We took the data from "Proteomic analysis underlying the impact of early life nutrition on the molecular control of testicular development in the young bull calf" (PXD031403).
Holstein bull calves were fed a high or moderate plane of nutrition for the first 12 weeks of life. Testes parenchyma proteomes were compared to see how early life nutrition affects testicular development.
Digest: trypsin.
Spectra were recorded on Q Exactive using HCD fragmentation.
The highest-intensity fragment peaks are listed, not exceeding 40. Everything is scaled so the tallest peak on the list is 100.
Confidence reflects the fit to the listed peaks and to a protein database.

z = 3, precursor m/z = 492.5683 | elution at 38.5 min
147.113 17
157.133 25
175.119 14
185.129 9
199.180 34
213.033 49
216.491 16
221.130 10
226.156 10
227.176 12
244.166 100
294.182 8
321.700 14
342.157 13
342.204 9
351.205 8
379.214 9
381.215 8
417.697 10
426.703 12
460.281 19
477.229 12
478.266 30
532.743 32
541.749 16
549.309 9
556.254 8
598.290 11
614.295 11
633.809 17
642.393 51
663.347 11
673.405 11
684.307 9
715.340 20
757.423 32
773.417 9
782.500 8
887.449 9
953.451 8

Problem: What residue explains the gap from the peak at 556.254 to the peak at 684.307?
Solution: Taking the difference yields 128.053, in agreement with glutamine (Q), residue mass 128.059.

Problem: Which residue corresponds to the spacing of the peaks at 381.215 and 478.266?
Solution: A difference of 97.051 is observed; it matches proline (P), residue mass 97.053.

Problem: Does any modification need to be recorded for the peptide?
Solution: Nope.

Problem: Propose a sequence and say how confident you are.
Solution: FGHVDQENAPSFK [99%]

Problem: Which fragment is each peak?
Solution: [(147.113, "y1"), (294.182, "y2"), (342.157, "b3"), (381.215, "y3"), (478.266, "y4"), (549.309, "y5"), (556.254, "b5"), (663.347, "y6"), (684.307, "b6")]

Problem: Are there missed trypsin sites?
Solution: None were missed.